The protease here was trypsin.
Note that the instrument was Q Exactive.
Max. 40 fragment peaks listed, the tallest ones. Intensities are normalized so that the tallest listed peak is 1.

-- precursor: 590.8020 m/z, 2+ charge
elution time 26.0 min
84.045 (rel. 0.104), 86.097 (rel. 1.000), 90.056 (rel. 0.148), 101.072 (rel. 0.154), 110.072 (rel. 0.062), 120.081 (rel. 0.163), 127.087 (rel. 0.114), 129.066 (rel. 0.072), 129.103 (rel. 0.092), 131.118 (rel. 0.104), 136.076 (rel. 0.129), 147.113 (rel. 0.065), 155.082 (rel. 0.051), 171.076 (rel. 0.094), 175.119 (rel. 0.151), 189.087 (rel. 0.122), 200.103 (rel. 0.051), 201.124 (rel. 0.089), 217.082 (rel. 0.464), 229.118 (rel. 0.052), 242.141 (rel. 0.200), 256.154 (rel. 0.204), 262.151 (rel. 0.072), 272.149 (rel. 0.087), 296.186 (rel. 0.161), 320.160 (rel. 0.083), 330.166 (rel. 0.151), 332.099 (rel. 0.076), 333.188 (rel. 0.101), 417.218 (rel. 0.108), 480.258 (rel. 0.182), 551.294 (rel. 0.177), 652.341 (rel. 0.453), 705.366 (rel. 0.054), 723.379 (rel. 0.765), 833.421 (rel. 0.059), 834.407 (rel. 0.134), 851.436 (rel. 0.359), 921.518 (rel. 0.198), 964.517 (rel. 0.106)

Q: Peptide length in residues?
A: The peptide has 11 residues.

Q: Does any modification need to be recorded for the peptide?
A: Modifications to report: none.

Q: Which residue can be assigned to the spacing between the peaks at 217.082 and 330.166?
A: It works out to 113.084, which fits leucine or isoleucine (L/I) (residue mass 113.084).

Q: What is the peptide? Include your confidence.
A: TDLQATAFASR
How sure: secure, 99%
Other candidates: -

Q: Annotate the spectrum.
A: 84.05: imm Q-NH3, 86.10: imm L/I, 101.07: imm Q, 120.08: imm F, 175.12: y1, 189.09: a2, 200.10: int(QA), 201.12: int(DL-CO), 217.08: b2, 229.12: int(DL), 262.15: y2, 320.16: int(TAF), 330.17: b3, 333.19: y3, 417.22: y8-H2O++, 480.26: y4, 551.29: y5, 652.34: y6, 705.37: y7-H2O, 723.38: y7, 833.42: y8-H2O, 834.41: y8-NH3, 851.44: y8, 964.52: y9

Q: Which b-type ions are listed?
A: b2 and b3.

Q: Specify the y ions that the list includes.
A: y1, y2, y3, y4, y5, y6, y7, y8 and y9.

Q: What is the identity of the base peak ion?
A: The peak at m/z 86.097 belongs to imm L/I, i.e. the immonium ion of leucine or isoleucine.